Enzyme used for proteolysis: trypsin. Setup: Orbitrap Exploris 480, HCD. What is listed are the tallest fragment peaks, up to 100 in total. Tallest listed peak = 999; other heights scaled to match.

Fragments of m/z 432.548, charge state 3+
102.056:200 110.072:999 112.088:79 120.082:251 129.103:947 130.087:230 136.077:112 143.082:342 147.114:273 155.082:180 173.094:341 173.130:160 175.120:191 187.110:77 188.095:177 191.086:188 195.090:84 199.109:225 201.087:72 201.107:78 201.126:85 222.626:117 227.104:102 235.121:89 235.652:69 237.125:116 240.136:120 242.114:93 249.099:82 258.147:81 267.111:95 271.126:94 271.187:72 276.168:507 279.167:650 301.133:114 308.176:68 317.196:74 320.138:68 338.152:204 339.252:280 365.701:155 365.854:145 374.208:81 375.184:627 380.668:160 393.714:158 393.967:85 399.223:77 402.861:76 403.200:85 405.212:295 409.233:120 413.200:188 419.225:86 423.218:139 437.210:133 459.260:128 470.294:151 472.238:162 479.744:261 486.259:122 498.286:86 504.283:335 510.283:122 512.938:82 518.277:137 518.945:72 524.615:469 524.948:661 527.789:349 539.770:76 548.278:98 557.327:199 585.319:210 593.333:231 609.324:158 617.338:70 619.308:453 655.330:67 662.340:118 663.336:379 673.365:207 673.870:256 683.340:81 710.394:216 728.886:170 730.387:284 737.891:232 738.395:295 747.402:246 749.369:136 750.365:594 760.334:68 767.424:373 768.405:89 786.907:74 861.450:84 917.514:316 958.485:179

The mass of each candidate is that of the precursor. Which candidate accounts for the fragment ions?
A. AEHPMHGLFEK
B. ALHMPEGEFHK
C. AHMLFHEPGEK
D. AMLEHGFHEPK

A, peptide AEHPMHGLFEK. Number of matched b and y ions: 13 for A, 1 for B, 1 for C and 2 for D.

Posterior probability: 99%
Marked peaks: y1 at 147.114, y3 at 423.218, y5 at 593.333, y6 at 730.387, y6++ at 365.701, y7 at 861.450, y8 at 958.485, y8++ at 479.744, y9++ at 548.278, y9+++ at 365.854, b2 at 201.087, b3 at 338.152, b7 at 760.334, b7++ at 380.668, b8++ at 437.210, y1-H2O at 129.103, y1-NH3 at 130.087, y2-H2O at 258.147, y3-H2O at 405.212, y9-NH3++ at 539.770, b3-H2O at 320.138, a2 at 173.094, int HGL at 308.176, int PMHGLF at 683.340, immonium E at 102.056, immonium H at 110.072, immonium F at 120.082
Another precursor seems to contribute: SMRPLPEKYHGLKDVETR (5+), giving y1 at 175.120, y2 at 276.168, b3 at 375.184, b4 at 472.238, y4 at 504.283, b5 at 585.319, y5 at 619.308, y6 at 747.402, y8 at 917.514